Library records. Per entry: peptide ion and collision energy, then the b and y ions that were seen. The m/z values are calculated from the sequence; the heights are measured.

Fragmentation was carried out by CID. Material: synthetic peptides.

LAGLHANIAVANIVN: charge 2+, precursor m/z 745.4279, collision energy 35
232.1292 3 y2
242.1499 1 b3
339.1901 1 b7++
345.2133 1 y3
355.2340 1 b4
395.7321 1 b8++
431.2507 1 b9++
459.2562 3 y4
480.7849 3 b10++
492.2929 1 b5
516.3035 2 b11++
530.2933 9 y5
563.3300 1 b6
568.3146 1 y11++
573.3250 35 b12++
629.8669 100 b13++
653.3673 1 y13++
677.3729 3 b7
679.4012 59 b14++
688.8859 1 y14++
700.3988 4 y7
790.4570 8 b8
813.4828 1 y8
861.4941 9 b9
927.5258 1 y9
960.5625 30 b10
998.5629 1 y10
1031.5996 12 b11
1135.6218 1 y11
1145.6426 9 b12
1248.7059 1 y12
1258.7267 18 b13
1305.7274 1 y13
1357.7950 1 b14
1376.7645 1 y14

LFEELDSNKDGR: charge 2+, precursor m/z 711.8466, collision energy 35
232.1404 48 y2
261.1598 9 b2
338.6723 2 y6++
347.1674 12 y3
390.2024 5 b3
396.1858 1 y7++
452.7278 7 y8++
475.2623 6 y4
517.2491 9 y9++
519.2449 19 b4
581.7704 43 y10++
589.3052 14 y5
596.2800 1 b10++
632.3290 6 b5
655.3046 37 y11++
676.3373 60 y6
747.3560 11 b6
791.3642 60 y7
834.3880 3 b7
904.4483 37 y8
948.4309 2 b8
1033.4908 20 y9
1076.5259 4 b9
1162.5334 24 y10
1191.5529 100 b10
1248.5742 3 b11
1309.6019 1 y11

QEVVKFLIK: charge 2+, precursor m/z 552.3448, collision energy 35
258.1085 25 b2
260.1969 22 y2
357.1768 34 b3
366.2080 2 b6++
373.2809 19 y3
374.2600 12 y6++
423.7942 31 y7++
456.2453 31 b4
479.2920 39 b8++
488.3155 19 y8++
520.3494 100 y4
584.3402 5 b5
648.4443 66 y5
731.4086 9 b6
747.5127 74 y6
844.4927 27 b7
846.5811 97 y7
957.5768 55 b8
975.6237 18 y8